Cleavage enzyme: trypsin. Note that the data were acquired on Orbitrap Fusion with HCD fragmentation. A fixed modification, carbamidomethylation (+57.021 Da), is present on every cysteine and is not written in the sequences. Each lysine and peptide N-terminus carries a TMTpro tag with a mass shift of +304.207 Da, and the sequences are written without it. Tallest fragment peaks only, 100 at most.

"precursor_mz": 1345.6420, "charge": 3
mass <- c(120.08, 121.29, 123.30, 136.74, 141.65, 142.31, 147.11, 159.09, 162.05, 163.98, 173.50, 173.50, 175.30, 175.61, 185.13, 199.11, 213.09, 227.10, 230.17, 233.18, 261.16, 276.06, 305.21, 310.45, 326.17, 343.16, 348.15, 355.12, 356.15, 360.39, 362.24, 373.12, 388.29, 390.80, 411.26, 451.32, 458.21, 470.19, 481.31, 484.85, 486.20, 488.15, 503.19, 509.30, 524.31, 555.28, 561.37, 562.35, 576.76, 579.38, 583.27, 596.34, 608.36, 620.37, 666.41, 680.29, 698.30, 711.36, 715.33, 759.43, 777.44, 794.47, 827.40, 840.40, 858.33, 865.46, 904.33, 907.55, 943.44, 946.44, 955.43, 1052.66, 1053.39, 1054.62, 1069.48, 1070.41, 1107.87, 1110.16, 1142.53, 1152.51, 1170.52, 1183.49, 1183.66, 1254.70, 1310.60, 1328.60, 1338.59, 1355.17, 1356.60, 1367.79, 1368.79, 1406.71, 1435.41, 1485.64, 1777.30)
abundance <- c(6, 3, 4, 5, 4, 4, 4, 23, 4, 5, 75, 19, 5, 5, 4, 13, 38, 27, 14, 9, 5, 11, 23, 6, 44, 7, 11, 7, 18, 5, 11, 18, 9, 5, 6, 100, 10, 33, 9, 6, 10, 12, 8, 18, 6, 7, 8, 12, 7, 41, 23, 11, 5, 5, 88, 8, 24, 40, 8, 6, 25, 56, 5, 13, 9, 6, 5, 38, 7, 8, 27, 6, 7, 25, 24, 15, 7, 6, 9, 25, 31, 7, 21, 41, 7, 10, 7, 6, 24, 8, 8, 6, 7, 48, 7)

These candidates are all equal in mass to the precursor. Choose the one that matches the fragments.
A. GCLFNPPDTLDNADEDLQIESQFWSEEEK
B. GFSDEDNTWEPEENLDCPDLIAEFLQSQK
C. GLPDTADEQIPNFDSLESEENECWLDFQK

B.

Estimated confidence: confident, 99%
Ion assignments:
120.08	immonium F
159.09	immonium W
185.13	internal IA
199.11	internal EP-CO
213.09	internal PD
227.10	internal EP
261.16	internal FL
276.06	internal DC
305.21	tag ion
326.17	internal PDL
343.16	internal NLD
348.15	internal AEF
356.15	internal EPE
362.24	b1
373.12	internal DCP
451.32	y1
470.19	internal PEEN
481.31	a2
486.20	internal LDCP
488.15	internal DCPD
503.19	internal NLDC
509.30	b2
561.37	y2-H2O
562.35	y2-NH3
579.38	y2
583.27	internal PEENL
596.34	b3
666.41	y3
698.30	internal PEENLD
711.36	b4
777.44	y4-NH3
794.47	y4
840.40	b5
907.55	y5
955.43	b6
1054.62	y6
1069.48	b7
1142.53	a8
1152.51	b8-H2O
1170.52	b8
1183.66	y7
1254.70	y8
1328.60	a9
1338.59	b9-H2O
1356.60	b9
1367.79	y9
1368.79	y9 M+1
1485.64	b10